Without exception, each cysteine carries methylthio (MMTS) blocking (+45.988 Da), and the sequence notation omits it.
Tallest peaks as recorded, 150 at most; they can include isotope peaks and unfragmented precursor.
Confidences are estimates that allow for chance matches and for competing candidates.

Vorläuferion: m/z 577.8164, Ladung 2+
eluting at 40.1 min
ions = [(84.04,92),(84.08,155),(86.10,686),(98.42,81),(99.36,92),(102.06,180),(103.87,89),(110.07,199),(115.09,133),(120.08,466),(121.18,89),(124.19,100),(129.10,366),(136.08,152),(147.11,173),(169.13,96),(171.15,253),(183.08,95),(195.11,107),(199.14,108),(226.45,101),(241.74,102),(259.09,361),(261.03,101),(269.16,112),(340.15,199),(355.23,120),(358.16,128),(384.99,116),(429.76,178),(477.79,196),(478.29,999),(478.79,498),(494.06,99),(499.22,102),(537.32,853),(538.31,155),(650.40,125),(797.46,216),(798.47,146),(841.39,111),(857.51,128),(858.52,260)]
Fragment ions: 537.32 = y5, 269.16 = y5²⁺, 650.40 = y6 +L, 797.46 = y7 +F, 259.09 = b2 +EE, 358.16 = b3 +V, 340.15 = b3-H2O, 102.06 = a1, 84.04 = imm(E-H2O), 86.10 = imm(L/I), 120.08 = imm(F), 538.31 = y5 isotope, 798.47 = y7 isotope
Match: EEVFLPPAPR (prob. 90%)
Molecular formula: C54H83N13O15
Matched intensity: 41%
Bond coverage: 4 of 9
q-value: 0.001
Protein match: PDZ and LIM domain protein Zasp-like (LOC103515161, A0A3Q0J5H7)
Species: Diaphorina citri
Precursor neutral mass: 1153.618 Da
Order taken from the database: P6-R10

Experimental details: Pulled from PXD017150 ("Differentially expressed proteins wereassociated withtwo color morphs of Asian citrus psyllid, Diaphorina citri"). The sample comes from Diaphorina citri. Cleavage enzyme: trypsin. Measurements were performed with Q Exactive as the instrument.